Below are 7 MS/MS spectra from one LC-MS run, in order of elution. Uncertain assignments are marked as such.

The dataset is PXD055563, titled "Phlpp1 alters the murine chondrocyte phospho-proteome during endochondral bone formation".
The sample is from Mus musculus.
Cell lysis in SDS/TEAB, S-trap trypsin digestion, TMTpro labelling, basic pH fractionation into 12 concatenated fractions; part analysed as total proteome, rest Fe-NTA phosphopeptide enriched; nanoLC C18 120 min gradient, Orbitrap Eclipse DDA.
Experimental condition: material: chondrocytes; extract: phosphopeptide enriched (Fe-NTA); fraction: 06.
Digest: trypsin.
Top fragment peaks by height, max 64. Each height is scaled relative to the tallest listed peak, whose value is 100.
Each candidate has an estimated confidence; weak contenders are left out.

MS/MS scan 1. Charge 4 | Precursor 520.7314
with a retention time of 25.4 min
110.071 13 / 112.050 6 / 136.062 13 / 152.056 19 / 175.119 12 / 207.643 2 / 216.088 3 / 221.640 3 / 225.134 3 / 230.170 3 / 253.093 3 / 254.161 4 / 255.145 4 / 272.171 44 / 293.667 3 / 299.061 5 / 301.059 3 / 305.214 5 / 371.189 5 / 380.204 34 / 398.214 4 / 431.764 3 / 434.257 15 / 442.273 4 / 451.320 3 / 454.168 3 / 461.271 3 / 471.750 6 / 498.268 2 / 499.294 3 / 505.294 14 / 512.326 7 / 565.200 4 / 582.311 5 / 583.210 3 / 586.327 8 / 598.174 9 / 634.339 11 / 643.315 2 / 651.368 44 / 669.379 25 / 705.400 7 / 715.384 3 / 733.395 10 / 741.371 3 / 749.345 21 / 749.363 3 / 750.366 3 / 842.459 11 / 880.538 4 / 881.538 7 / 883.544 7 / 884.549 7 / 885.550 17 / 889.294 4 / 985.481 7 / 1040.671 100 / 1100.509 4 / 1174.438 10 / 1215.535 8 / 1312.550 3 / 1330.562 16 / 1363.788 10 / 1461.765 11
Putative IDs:
1. (tmtpro)-HGSFHDDDDPRGS(ph)PR isolated at M+1 (99%)
Formula: C77[13C]7H125N26[15N]2O32P
Theoretical neutral mass: 2077.8928 Da
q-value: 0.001
Species: Mus musculus
Assignments:
110.071 13 "H immonium" / 112.050 6 "unknown" / 136.062 13 "unknown" / 152.056 19 "unknown" / 175.119 12 "y1" / 207.643 2 "unknown" / 216.088 3 "unknown" / 221.640 3 "b1++" / 225.134 3 "unknown" / 230.170 3 "unknown" / 253.093 3 "unknown" / 254.161 4 "y2-H2O" / 255.145 4 "y2-NH3" / 272.171 44 "y2" / 293.667 3 "b3++" / 299.061 5 "unknown" / 301.059 3 "unknown" / 305.214 5 "whole tag" / 371.189 5 "unknown" / 380.204 34 "unknown" / 398.214 4 "y4-H3PO4" / 431.764 3 "unknown" / 434.257 15 "unknown" / 442.273 4 "b1" / 451.320 3 "unknown" / 454.168 3 "unknown" / 461.271 3 "unknown" / 471.750 6 "unknown" / 498.268 2 "unknown" / 499.294 3 "b2" / 505.294 14 "unknown" / 512.326 7 "unknown" / 565.200 4 "unknown" / 582.311 5 "unknown" / 583.210 3 "unknown" / 586.327 8 "b3" / 598.174 9 "unknown" / 634.339 11 "unknown" / 643.315 2 "unknown" / 651.368 44 "y6-H3PO4" / 669.379 25 "unknown" / 705.400 7 "a4" / 715.384 3 "b4-H2O" / 733.395 10 "b4" / 741.371 3 "unknown" / 749.345 21 "y6" / 749.363 3 "unknown" / 750.366 3 "unknown" / 842.459 11 "unknown" / 880.538 4 "unknown" / 881.538 7 "unknown" / 883.544 7 "unknown" / 884.549 7 "unknown" / 885.550 17 "unknown" / 889.294 4 "unknown" / 985.481 7 "b6" / 1040.671 100 "unknown" / 1100.509 4 "b7" / 1174.438 10 "unknown" / 1215.535 8 "b8" / 1312.550 3 "b9-H2O" / 1330.562 16 "b9" / 1363.788 10 "unknown" / 1461.765 11 "unknown"

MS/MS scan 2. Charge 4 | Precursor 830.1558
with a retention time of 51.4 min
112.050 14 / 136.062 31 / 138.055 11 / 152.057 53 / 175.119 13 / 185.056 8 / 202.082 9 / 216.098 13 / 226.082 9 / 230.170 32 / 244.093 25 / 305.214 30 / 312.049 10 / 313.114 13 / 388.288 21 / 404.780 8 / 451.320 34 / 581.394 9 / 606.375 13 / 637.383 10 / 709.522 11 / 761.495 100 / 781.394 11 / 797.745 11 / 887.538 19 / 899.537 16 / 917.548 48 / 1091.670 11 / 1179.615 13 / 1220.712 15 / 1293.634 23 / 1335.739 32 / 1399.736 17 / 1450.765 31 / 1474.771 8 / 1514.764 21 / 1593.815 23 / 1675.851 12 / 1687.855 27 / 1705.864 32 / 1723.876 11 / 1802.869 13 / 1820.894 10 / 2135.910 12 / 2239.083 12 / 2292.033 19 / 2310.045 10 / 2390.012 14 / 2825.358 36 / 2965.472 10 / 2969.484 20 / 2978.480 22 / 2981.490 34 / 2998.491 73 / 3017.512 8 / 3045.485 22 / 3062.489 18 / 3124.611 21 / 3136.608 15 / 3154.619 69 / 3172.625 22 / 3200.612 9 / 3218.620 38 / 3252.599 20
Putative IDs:
1. (tmtpro)-K(tmtpro)AM(ox)AEEDN(deam)GS(ph)IGEETDSSPGRK(tmtpro) (45%)
Assignments:
112.050 14 "unknown" / 136.062 31 "unknown" / 138.055 11 "unknown" / 152.057 53 "unknown" / 175.119 13 "unknown" / 185.056 8 "unknown" / 202.082 9 "unknown" / 216.098 13 "unknown" / 226.082 9 "unknown" / 230.170 32 "unknown" / 244.093 25 "unknown" / 305.214 30 "whole tag" / 312.049 10 "unknown" / 313.114 13 "unknown" / 388.288 21 "unknown" / 404.780 8 "b2++" / 451.320 34 "y1" / 581.394 9 "unknown" / 606.375 13 "unknown" / 637.383 10 "unknown" / 709.522 11 "a1" / 761.495 100 "y4" / 781.394 11 "unknown" / 797.745 11 "unknown" / 887.538 19 "unknown" / 899.537 16 "unknown" / 917.548 48 "y6-H2O" / 1091.670 11 "b5-CH4SO" / 1179.615 13 "unknown" / 1220.712 15 "b6-CH4SO" / 1293.634 23 "unknown" / 1335.739 32 "b7-CH4SO" / 1399.736 17 "b7" / 1450.765 31 "b8-CH4SO" / 1474.771 8 "unknown" / 1514.764 21 "b8" / 1593.815 23 "unknown" / 1675.851 12 "unknown" / 1687.855 27 "unknown" / 1705.864 32 "y14-H3PO4" / 1723.876 11 "unknown" / 1802.869 13 "unknown" / 1820.894 10 "y15-H3PO4" / 2135.910 12 "unknown" / 2239.083 12 "unknown" / 2292.033 19 "unknown" / 2310.045 10 "unknown" / 2390.012 14 "unknown" / 2825.358 36 "unknown" / 2965.472 10 "unknown" / 2969.484 20 "unknown" / 2978.480 22 "unknown" / 2981.490 34 "unknown" / 2998.491 73 "unknown" / 3017.512 8 "unknown" / 3045.485 22 "unknown" / 3062.489 18 "unknown" / 3124.611 21 "unknown" / 3136.608 15 "unknown" / 3154.619 69 "unknown" / 3172.625 22 "unknown" / 3200.612 9 "unknown" / 3218.620 38 "unknown" / 3252.599 20 "unknown"

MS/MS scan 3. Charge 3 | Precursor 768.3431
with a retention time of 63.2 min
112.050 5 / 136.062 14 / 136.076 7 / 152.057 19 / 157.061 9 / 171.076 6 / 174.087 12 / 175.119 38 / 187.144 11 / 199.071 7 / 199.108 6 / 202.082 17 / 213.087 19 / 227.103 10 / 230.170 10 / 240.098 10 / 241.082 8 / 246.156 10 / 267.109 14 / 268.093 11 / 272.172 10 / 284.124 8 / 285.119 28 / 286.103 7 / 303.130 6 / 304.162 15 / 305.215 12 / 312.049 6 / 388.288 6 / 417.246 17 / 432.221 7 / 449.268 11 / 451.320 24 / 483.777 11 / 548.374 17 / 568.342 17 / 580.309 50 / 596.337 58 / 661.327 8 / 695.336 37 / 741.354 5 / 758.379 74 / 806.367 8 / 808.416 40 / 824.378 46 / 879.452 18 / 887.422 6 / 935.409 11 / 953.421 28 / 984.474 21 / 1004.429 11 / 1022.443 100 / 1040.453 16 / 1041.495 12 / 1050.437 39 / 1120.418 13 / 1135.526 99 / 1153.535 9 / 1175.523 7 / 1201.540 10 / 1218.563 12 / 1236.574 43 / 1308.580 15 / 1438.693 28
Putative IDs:
1. (tmtpro)-SGFPDAS(ph)SEGPEPTQGEAR (55%)
2. (tmtpro)-SGFPDASS(ph)EGPEPTQGEAR (40%)
The peaks do not settle the modification site.
Species: Mus musculus
Assignments (top candidate):
112.050 5 "unknown" / 136.062 14 "unknown" / 136.076 7 "unknown" / 152.057 19 "unknown" / 157.061 9 "unknown" / 171.076 6 "unknown" / 174.087 12 "unknown" / 175.119 38 "y1" / 187.144 11 "unknown" / 199.071 7 "unknown" / 199.108 6 "unknown" / 202.082 17 "unknown" / 213.087 19 "unknown" / 227.103 10 "unknown" / 230.170 10 "unknown" / 240.098 10 "unknown" / 241.082 8 "unknown" / 246.156 10 "y2" / 267.109 14 "unknown" / 268.093 11 "unknown" / 272.172 10 "unknown" / 284.124 8 "internal PDA" / 285.119 28 "unknown" / 286.103 7 "unknown" / 303.130 6 "unknown" / 304.162 15 "unknown" / 305.215 12 "whole tag" / 312.049 6 "unknown" / 388.288 6 "unknown" / 417.246 17 "unknown" / 432.221 7 "y4" / 449.268 11 "b2" / 451.320 24 "unknown" / 483.777 11 "unknown" / 548.374 17 "unknown" / 568.342 17 "a3" / 580.309 50 "unknown" / 596.337 58 "b3" / 661.327 8 "y6" / 695.336 37 "unknown" / 741.354 5 "y7-NH3" / 758.379 74 "y7" / 806.367 8 "unknown" / 808.416 40 "b5" / 824.378 46 "unknown" / 879.452 18 "b6" / 887.422 6 "y8" / 935.409 11 "unknown" / 953.421 28 "unknown" / 984.474 21 "y9" / 1004.429 11 "unknown" / 1022.443 100 "unknown" / 1040.453 16 "unknown" / 1041.495 12 "y10" / 1050.437 39 "unknown" / 1120.418 13 "unknown" / 1135.526 99 "unknown" / 1153.535 9 "unknown" / 1175.523 7 "unknown" / 1201.540 10 "unknown" / 1218.563 12 "unknown" / 1236.574 43 "unknown" / 1308.580 15 "unknown" / 1438.693 28 "unknown"

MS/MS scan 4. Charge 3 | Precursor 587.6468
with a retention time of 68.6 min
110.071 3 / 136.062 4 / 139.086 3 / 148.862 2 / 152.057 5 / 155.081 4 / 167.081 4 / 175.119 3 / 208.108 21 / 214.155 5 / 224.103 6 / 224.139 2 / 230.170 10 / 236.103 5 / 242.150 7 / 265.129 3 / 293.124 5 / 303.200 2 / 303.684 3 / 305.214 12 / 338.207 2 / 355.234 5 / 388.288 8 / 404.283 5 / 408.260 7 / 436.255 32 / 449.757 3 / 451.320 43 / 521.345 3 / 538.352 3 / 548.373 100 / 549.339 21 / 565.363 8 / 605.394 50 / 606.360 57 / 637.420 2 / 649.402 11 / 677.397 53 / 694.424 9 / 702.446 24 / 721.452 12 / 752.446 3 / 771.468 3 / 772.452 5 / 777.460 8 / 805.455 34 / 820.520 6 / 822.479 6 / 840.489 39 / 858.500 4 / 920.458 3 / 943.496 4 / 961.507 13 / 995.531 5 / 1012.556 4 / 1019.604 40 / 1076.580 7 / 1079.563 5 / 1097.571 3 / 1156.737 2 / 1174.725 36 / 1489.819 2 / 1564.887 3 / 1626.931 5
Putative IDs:
1. (tmtpro)-MIGAQSS(ph)PGPK(tmtpro) (50%)
2. (tmtpro)-MIGAQS(ph)SPGPK(tmtpro) (50%)
The peaks do not settle the modification site.
Species: Mus musculus
Assignments (top candidate):
110.071 3 "unknown" / 136.062 4 "unknown" / 139.086 3 "unknown" / 148.862 2 "unknown" / 152.057 5 "unknown" / 155.081 4 "internal PG" / 167.081 4 "unknown" / 175.119 3 "unknown" / 208.108 21 "unknown" / 214.155 5 "unknown" / 224.103 6 "unknown" / 224.139 2 "unknown" / 230.170 10 "unknown" / 236.103 5 "unknown" / 242.150 7 "internal IGA" / 265.129 3 "unknown" / 293.124 5 "unknown" / 303.200 2 "y3++" / 303.684 3 "unknown" / 305.214 12 "whole tag" / 338.207 2 "unknown" / 355.234 5 "unknown" / 388.288 8 "unknown" / 404.283 5 "unknown" / 408.260 7 "a1" / 436.255 32 "b1" / 449.757 3 "unknown" / 451.320 43 "y1" / 521.345 3 "a2" / 538.352 3 "unknown" / 548.373 100 "y2" / 549.339 21 "b2" / 565.363 8 "unknown" / 605.394 50 "y3" / 606.360 57 "b3" / 637.420 2 "unknown" / 649.402 11 "a4" / 677.397 53 "b4" / 694.424 9 "unknown" / 702.446 24 "y4" / 721.452 12 "unknown" / 752.446 3 "unknown" / 771.468 3 "y5-H3PO4" / 772.452 5 "unknown" / 777.460 8 "a5" / 805.455 34 "b5" / 820.520 6 "unknown" / 822.479 6 "unknown" / 840.489 39 "unknown" / 858.500 4 "y6-H3PO4" / 920.458 3 "unknown" / 943.496 4 "unknown" / 961.507 13 "b7-H3PO4" / 995.531 5 "unknown" / 1012.556 4 "unknown" / 1019.604 40 "unknown" / 1076.580 7 "unknown" / 1079.563 5 "unknown" / 1097.571 3 "unknown" / 1156.737 2 "unknown" / 1174.725 36 "unknown" / 1489.819 2 "unknown" / 1564.887 3 "unknown" / 1626.931 5 "unknown"

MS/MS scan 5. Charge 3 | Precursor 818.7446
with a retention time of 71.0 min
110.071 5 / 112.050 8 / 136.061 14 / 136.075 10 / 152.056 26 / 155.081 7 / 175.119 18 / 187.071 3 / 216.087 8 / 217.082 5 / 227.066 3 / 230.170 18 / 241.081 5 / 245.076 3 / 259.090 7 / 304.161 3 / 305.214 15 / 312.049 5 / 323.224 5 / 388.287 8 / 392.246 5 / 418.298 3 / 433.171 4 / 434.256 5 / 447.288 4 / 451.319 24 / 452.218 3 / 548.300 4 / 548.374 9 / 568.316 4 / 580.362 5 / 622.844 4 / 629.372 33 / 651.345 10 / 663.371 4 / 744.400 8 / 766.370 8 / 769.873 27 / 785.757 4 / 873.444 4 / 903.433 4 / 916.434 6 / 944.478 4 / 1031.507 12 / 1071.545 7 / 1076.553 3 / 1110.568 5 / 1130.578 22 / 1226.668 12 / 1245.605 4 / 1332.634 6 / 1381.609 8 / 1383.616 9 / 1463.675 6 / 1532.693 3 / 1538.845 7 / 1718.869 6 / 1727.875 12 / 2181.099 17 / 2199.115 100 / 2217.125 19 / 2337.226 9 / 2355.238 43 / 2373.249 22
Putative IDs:
1. (tmtpro)-SK(tmtpro)S(ph)MSDVSAEDVQNLR (95%)
Formula: C86[13C]14H171N24[15N]4O38PS
Theoretical neutral mass: 2453.2118 Da
Precursor error: +0.0 ppm
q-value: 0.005
Species: Mus musculus
Termini: one end was not made by the enzyme
Assignments:
110.071 5 "unknown" / 112.050 8 "unknown" / 136.061 14 "unknown" / 136.075 10 "unknown" / 152.056 26 "unknown" / 155.081 7 "unknown" / 175.119 18 "y1" / 187.071 3 "unknown" / 216.087 8 "unknown" / 217.082 5 "unknown" / 227.066 3 "unknown" / 230.170 18 "unknown" / 241.081 5 "unknown" / 245.076 3 "unknown" / 259.090 7 "unknown" / 304.161 3 "unknown" / 305.214 15 "whole tag" / 312.049 5 "unknown" / 323.224 5 "unknown" / 388.287 8 "unknown" / 392.246 5 "b1" / 418.298 3 "unknown" / 433.171 4 "internal MSDV" / 434.256 5 "unknown" / 447.288 4 "b3-H3PO4++" / 451.319 24 "unknown" / 452.218 3 "unknown" / 548.300 4 "unknown" / 548.374 9 "unknown" / 568.316 4 "unknown" / 580.362 5 "unknown" / 622.844 4 "unknown" / 629.372 33 "y5" / 651.345 10 "unknown" / 663.371 4 "b7-H3PO4++" / 744.400 8 "y6" / 766.370 8 "unknown" / 769.873 27 "unknown" / 785.757 4 "unknown" / 873.444 4 "y7" / 903.433 4 "unknown" / 916.434 6 "unknown" / 944.478 4 "y8" / 1031.507 12 "y9" / 1071.545 7 "unknown" / 1076.553 3 "unknown" / 1110.568 5 "unknown" / 1130.578 22 "y10" / 1226.668 12 "b6-H3PO4" / 1245.605 4 "y11" / 1332.634 6 "y12" / 1381.609 8 "unknown" / 1383.616 9 "unknown" / 1463.675 6 "y13" / 1532.693 3 "y14-H3PO4" / 1538.845 7 "unknown" / 1718.869 6 "unknown" / 1727.875 12 "b11-H3PO4" / 2181.099 17 "unknown" / 2199.115 100 "unknown" / 2217.125 19 "unknown" / 2337.226 9 "unknown" / 2355.238 43 "unknown" / 2373.249 22 "unknown"

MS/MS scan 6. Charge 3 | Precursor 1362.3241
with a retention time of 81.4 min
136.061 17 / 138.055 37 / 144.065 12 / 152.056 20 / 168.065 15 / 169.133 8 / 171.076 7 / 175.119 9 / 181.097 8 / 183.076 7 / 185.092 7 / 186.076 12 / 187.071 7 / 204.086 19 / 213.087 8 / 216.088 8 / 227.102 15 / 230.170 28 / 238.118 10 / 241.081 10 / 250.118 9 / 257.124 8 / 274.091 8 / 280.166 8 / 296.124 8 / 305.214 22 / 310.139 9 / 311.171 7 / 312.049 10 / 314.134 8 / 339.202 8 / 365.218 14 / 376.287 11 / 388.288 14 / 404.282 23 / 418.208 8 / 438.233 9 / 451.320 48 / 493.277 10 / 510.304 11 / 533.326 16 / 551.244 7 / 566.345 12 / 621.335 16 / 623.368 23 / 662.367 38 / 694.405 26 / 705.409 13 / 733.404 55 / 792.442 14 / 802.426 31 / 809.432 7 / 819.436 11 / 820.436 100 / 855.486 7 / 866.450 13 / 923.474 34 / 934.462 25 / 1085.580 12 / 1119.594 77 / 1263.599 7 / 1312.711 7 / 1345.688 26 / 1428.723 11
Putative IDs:
1. (tmtpro)-VEEASPPAVQQPTDPAS(ph)PTVATT(ph)PEPVGGDAGDK(tmtpro) isolated at M+1 (55%)
2. (tmtpro)-VEEASPPAVQQPTDPASPTVAT(ph)T(ph)PEPVGGDAGDK(tmtpro) isolated at M+1 (10%)
3. (tmtpro)-VEEASPPAVQQPT(ph)DPASPTVATT(ph)PEPVGGDAGDK(tmtpro) isolated at M+1 (5%)
4. (tmtpro)-VEEASPPAVQQPTDPASPT(ph)VATT(ph)PEPVGGDAGDK(tmtpro) isolated at M+1 (5%)
The peaks do not settle the modification site.
Assignments (top candidate):
136.061 17 "unknown" / 138.055 37 "unknown" / 144.065 12 "unknown" / 152.056 20 "unknown" / 168.065 15 "unknown" / 169.133 8 "unknown" / 171.076 7 "unknown" / 175.119 9 "unknown" / 181.097 8 "unknown" / 183.076 7 "unknown" / 185.092 7 "internal SP" / 186.076 12 "unknown" / 187.071 7 "internal DA" / 204.086 19 "unknown" / 213.087 8 "internal DP" / 216.088 8 "unknown" / 227.102 15 "internal PE" / 230.170 28 "unknown" / 238.118 10 "unknown" / 241.081 10 "unknown" / 250.118 9 "unknown" / 257.124 8 "internal QQ" / 274.091 8 "unknown" / 280.166 8 "unknown" / 296.124 8 "internal PTD-H2O" / 305.214 22 "whole tag" / 310.139 9 "unknown" / 311.171 7 "internal PVGG" / 312.049 10 "unknown" / 314.134 8 "internal PTD" / 339.202 8 "unknown" / 365.218 14 "internal PPAV" / 376.287 11 "a1" / 388.288 14 "unknown" / 404.282 23 "b1" / 418.208 8 "unknown" / 438.233 9 "unknown" / 451.320 48 "y1" / 493.277 10 "internal PPAVQ" / 510.304 11 "unknown" / 533.326 16 "b2" / 551.244 7 "unknown" / 566.345 12 "y2" / 621.335 16 "internal PPAVQQ" / 623.368 23 "y3" / 662.367 38 "b3" / 694.405 26 "y4" / 705.409 13 "a4" / 733.404 55 "b4" / 792.442 14 "a5" / 802.426 31 "b5-H2O" / 809.432 7 "y5" / 819.436 11 "unknown" / 820.436 100 "b5" / 855.486 7 "unknown" / 866.450 13 "y6" / 923.474 34 "y7" / 934.462 25 "unknown" / 1085.580 12 "b8" / 1119.594 77 "y9" / 1263.599 7 "unknown" / 1312.711 7 "b10" / 1345.688 26 "y11" / 1428.723 11 "y12-H3PO4"

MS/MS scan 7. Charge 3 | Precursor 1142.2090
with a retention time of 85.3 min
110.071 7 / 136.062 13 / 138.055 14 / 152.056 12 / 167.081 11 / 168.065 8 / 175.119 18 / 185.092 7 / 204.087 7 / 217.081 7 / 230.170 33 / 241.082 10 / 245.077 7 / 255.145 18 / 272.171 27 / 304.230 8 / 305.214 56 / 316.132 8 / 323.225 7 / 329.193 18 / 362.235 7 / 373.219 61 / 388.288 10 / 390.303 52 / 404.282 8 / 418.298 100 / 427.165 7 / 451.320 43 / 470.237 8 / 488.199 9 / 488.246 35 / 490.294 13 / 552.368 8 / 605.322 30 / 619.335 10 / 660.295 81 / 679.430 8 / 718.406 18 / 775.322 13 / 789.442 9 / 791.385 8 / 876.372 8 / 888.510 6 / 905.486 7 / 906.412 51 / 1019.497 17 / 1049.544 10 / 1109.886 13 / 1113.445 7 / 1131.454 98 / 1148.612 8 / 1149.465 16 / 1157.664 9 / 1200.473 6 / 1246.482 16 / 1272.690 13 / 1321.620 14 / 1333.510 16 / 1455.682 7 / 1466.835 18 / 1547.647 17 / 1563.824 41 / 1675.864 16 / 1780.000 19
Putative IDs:
1. (tmtpro)-LPSSTDK(tmtpro)EVVDTLS(ph)N(deam)GSETDGDDTPR (90%)
Formula: C126[13C]14H229N32[15N]4O60P
Theoretical neutral mass: 3423.6063 Da
Precursor error: -0.3 ppm
Species: Mus musculus
Assignments:
110.071 7 "unknown" / 136.062 13 "unknown" / 138.055 14 "unknown" / 152.056 12 "unknown" / 167.081 11 "internal PS-H2O" / 168.065 8 "unknown" / 175.119 18 "y1" / 185.092 7 "internal PS" / 204.087 7 "unknown" / 217.081 7 "internal TD" / 230.170 33 "unknown" / 241.082 10 "unknown" / 245.077 7 "unknown" / 255.145 18 "y2-NH3" / 272.171 27 "y2" / 304.230 8 "unknown" / 305.214 56 "whole tag" / 316.132 8 "unknown" / 323.225 7 "unknown" / 329.193 18 "unknown" / 362.235 7 "unknown" / 373.219 61 "y3" / 388.288 10 "unknown" / 390.303 52 "a1" / 404.282 8 "unknown" / 418.298 100 "b1" / 427.165 7 "unknown" / 451.320 43 "unknown" / 470.237 8 "y4-H2O" / 488.199 9 "internal PSSTD" / 488.246 35 "y4" / 490.294 13 "unknown" / 552.368 8 "unknown" / 605.322 30 "unknown" / 619.335 10 "unknown" / 660.295 81 "y6" / 679.430 8 "unknown" / 718.406 18 "unknown" / 775.322 13 "y7" / 789.442 9 "unknown" / 791.385 8 "unknown" / 876.372 8 "y8" / 888.510 6 "unknown" / 905.486 7 "b6" / 906.412 51 "unknown" / 1019.497 17 "unknown" / 1049.544 10 "unknown" / 1109.886 13 "unknown" / 1113.445 7 "unknown" / 1131.454 98 "y11-H2O" / 1148.612 8 "unknown" / 1149.465 16 "y11" / 1157.664 9 "unknown" / 1200.473 6 "unknown" / 1246.482 16 "y12-H2O" / 1272.690 13 "unknown" / 1321.620 14 "unknown" / 1333.510 16 "y13-H3PO4" / 1455.682 7 "unknown" / 1466.835 18 "b8" / 1547.647 17 "y15-H3PO4" / 1563.824 41 "unknown" / 1675.864 16 "unknown" / 1780.000 19 "b11"